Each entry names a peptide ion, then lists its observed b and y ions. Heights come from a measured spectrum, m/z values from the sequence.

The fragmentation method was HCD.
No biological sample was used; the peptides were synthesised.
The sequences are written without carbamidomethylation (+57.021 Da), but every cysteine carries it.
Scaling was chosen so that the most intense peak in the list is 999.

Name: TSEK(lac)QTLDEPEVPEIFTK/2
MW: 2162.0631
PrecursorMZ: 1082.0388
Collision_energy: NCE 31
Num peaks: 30
147.113 226 y1
189.087 55 b2
248.160 91 y2
318.130 57 b3
395.229 395 y3
508.313 289 y4
518.246 510 b4
601.283 41 b10^2
637.356 45 y5
646.304 220 b5
715.338 87 b12^2
734.408 999 y6
747.352 93 b6
763.865 32 b13^2
828.386 9 b14^2
833.477 268 y7
860.436 80 b7
923.478 56 y15^2
962.519 44 y8
975.463 172 b8
1031.515 124 y17^2
1059.572 540 y9
1104.505 92 b9
1188.615 242 y10
1201.558 37 b10
1303.642 319 y11
1416.726 238 y12
1429.669 43 b12
1517.773 349 y13
1645.832 12 y14

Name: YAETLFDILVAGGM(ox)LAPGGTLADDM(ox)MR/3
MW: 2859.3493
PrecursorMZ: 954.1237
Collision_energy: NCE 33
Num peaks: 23
175.119 303 y1
227.101 141 y3^2
235.108 245 b2
364.150 87 b3
453.195 130 y3
465.198 49 b4
513.223 43 y9^2
568.222 106 y4
578.282 81 b5
590.260 271 y11^2
625.779 56 y12^2
683.249 103 y5
754.286 175 y6
840.377 46 b7
867.370 47 y7
953.461 114 b8
1025.439 64 y9
1066.546 152 b9
1082.460 114 y10
1165.614 150 b10
1179.513 999 y11
1236.651 45 b11
1250.550 80 y12

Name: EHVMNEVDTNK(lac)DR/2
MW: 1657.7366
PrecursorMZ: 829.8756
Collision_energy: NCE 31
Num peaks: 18
175.119 400 y1
267.109 999 b2
290.146 50 y2
366.177 476 b3
420.189 42 b7^2
490.262 60 y3
497.218 183 b4
585.248 24 b10^2
705.353 174 y5
765.354 442 y12^2
820.380 366 y6
839.372 17 b7
919.448 254 y7
954.399 23 b8
1048.491 138 y8
1162.533 281 y9
1293.574 402 y10
1392.642 342 y11

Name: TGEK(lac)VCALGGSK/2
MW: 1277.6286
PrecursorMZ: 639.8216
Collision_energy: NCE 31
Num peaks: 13
147.113 999 y1
159.076 692 b2
234.145 677 y2
288.119 194 b3
291.166 182 y3
348.188 487 y4
488.235 413 b4
532.309 544 y6
566.769 187 b11^2
587.304 170 b5
589.298 95 y11^2
1120.567 62 y10
1177.588 158 y11

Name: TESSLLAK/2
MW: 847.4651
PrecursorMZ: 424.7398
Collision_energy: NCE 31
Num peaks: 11
147.113 422 y1
218.150 241 y2
231.098 579 b2
318.130 21 b3
331.234 85 y3
444.318 50 y4
518.246 14 b5
531.350 132 y5
618.382 999 y6
702.367 32 b7
747.425 254 y7

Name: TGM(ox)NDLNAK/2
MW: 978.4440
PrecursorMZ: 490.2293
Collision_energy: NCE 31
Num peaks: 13
147.113 999 y1
159.076 257 b2
218.150 315 y2
280.656 25 y5^2
306.112 102 b3
332.193 339 y3
411.195 363 y7^2
420.155 87 b4
560.304 185 y5
674.347 599 y6
762.309 14 b7
821.382 196 y7
878.404 116 y8

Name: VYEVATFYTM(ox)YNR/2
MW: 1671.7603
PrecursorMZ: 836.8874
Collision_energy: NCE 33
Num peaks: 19
175.119 113 y1
263.139 999 b2
289.162 72 y2
392.182 872 b3
452.225 113 y3
491.250 72 b4
505.724 22 y7^2
562.287 22 b5
599.261 93 y4
663.335 16 b6
700.308 223 y5
863.372 377 y6
1010.440 346 y7
1074.514 23 b9
1111.488 510 y8
1182.525 543 y9
1281.593 210 y10
1410.636 167 y11
1573.699 17 y12

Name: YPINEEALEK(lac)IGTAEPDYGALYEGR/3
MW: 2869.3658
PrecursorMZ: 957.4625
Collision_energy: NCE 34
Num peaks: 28
175.119 75 y1
232.140 115 y2
261.123 23 b2
361.183 56 y3
374.207 16 b3
488.250 12 b4
524.246 113 y4
570.770 88 y10^2
617.293 59 b5
630.311 71 b10^2
637.330 107 y5
708.367 73 y6
746.336 42 b6
765.389 187 y7
806.386 15 y15^2
817.373 65 b7
928.452 376 y8
930.457 133 b8
1043.479 123 y9
1059.499 232 b9
1140.532 999 y10
1259.615 173 b10
1269.575 207 y11
1340.612 89 y12
1372.699 34 b11
1441.659 50 y13
1498.681 180 y14
1611.765 34 y15

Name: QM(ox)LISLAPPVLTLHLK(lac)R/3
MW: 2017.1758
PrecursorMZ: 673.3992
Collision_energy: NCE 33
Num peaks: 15
175.119 133 y1
276.101 88 b2
313.193 44 y4^2
375.235 38 y2
420.259 50 y6^2
488.319 56 y3
574.861 89 y9^2
623.388 999 y10^2
625.378 101 y4
658.906 37 y11^2
839.510 231 y6
952.594 183 y7
1051.662 70 y8
1148.715 299 y9
1245.768 197 y10

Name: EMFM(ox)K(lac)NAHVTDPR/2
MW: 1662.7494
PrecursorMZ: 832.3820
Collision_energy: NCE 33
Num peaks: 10
175.119 155 y1
261.090 17 b2
272.172 999 y2
408.159 17 b3
488.246 94 y4
587.315 36 y5
724.374 17 y6
795.411 26 y7
909.454 28 y8
1109.570 21 y9

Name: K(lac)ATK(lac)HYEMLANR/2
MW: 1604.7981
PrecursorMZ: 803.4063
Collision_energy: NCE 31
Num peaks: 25
175.119 669 y1
272.160 787 b2
289.162 161 y2
360.199 232 y3
373.208 435 b3
473.283 131 y4
517.248 269 y8^2
604.324 258 y5
617.306 170 y9^2
659.329 56 b10^2
667.830 248 y10^2
703.348 152 y11^2
710.383 315 b5
733.366 473 y6
873.446 93 b6
896.429 546 y7
1002.489 157 b7
1033.488 999 y8
1133.530 107 b8
1233.604 268 y9
1246.614 65 b9
1317.651 31 b10
1334.652 213 y10
1405.689 28 y11
1431.694 51 b11

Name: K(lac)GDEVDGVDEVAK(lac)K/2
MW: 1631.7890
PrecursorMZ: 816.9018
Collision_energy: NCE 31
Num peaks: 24
147.113 348 y1
258.145 400 b2
347.229 609 y2
373.172 999 b3
418.266 601 y3
502.214 645 b4
517.334 240 y4
601.283 239 b5
646.377 206 y5
716.310 265 b6
761.404 357 y6
860.472 28 y7
872.400 90 b8
917.494 545 y8
987.427 66 b9
1032.521 779 y9
1116.469 35 b10
1131.589 363 y10
1215.538 20 b11
1260.632 226 y11
1286.575 41 b12
1375.659 152 y12
1432.680 265 y13
1486.691 12 b13

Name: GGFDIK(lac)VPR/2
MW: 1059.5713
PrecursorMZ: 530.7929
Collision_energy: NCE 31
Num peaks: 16
115.050 74 b2
175.119 385 y1
262.119 154 b3
272.172 579 y2
286.182 27 y4^2
342.724 122 y5^2
371.240 390 y3
377.146 338 b4
473.771 56 y7^2
490.230 65 b5
502.282 28 y8^2
571.356 999 y4
684.440 472 y5
690.346 40 b6
799.467 595 y6
946.536 22 y7